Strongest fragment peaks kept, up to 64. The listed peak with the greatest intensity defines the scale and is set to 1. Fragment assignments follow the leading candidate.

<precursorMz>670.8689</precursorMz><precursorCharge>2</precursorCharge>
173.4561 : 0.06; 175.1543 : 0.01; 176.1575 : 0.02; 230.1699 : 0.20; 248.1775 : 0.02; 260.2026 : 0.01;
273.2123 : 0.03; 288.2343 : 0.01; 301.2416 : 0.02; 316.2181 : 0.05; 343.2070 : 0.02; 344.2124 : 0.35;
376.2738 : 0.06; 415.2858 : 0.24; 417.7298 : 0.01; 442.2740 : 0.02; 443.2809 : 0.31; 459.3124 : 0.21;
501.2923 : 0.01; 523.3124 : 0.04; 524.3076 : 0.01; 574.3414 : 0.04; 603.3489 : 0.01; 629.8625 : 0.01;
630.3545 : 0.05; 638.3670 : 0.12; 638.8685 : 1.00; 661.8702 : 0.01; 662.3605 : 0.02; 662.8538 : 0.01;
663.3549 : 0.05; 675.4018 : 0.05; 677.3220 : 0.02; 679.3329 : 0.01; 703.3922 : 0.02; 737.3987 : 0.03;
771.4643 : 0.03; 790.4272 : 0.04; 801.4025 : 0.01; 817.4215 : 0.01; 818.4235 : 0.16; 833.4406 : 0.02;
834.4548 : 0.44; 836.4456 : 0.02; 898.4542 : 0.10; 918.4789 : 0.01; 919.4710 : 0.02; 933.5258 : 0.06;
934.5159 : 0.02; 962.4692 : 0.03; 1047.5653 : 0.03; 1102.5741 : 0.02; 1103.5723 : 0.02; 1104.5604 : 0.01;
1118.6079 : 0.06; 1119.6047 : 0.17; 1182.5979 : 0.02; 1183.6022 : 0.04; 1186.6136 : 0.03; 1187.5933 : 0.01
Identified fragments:
ion	m/z
intact tag	230.1699
a1	316.2181
b1	344.2124
y1	376.2738
a2	415.2858
b2	443.2809
y2-CH4SO	459.3124
y2	523.3124
y3-CH4SO	574.3414
parent-CH4SO++	638.8685
parent-H2O++	661.8702
parent-NH3++	662.3605
a4	675.4018
b4	703.3922
y4-CH4SO	737.3987
a5	790.4272
y4	801.4025
b5	818.4235
y5-CH4SO	834.4548
y5	898.4542
y6-CH4SO	933.5258
Peptide: (+229.16)-NVPYDM(+15.99)K(+229.16) (confidence 0.99)
Chemical formula: C54[13C]8H99N11[15N]2O17S | Precursor mass error: +1.5 ppm | Bond coverage: 6 of 6 | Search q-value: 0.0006 | Residues the ladder does not order: none

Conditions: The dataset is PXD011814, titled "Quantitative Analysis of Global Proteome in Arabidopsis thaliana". The analysed material came from Arabidopsis thaliana. Sample conditions: material: seedling. Digestion enzyme: trypsin. The fragmentation method was HCD, and the measurements were made on Q Exactive.